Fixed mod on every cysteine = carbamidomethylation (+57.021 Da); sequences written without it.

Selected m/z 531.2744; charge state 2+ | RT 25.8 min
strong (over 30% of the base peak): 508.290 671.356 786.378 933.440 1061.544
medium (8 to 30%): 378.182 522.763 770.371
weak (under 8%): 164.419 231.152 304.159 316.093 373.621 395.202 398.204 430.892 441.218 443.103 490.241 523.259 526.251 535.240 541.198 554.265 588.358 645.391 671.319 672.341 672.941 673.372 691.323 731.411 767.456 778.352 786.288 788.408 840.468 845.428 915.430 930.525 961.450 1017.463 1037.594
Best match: KFDYLYGR [0.99]
Mods: none; Elemental formula: C51H72N12O13; Theoretical neutral mass: 1060.5342 Da; Error: +0.1 ppm; Matched intensity: 70%; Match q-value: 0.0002; Observed mass: 1060.534 Da; Residues the ladder does not order: Y6-R8
What each peak is:
ion	m/z
y3-17	378.182
y3	395.202
y4	508.290
prec-17^2	522.763
b4	554.265
y5	671.356
y6	786.378
y7-18	915.430
y7	933.440
prec	1061.544

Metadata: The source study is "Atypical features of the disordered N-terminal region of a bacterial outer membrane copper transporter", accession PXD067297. Origin (species): Caulobacter vibrioides NA1000. Experimental condition: strain: NA1000; medium: PYE. The protein sample was treated with trypsin for digestion. Run on timsTOF Pro.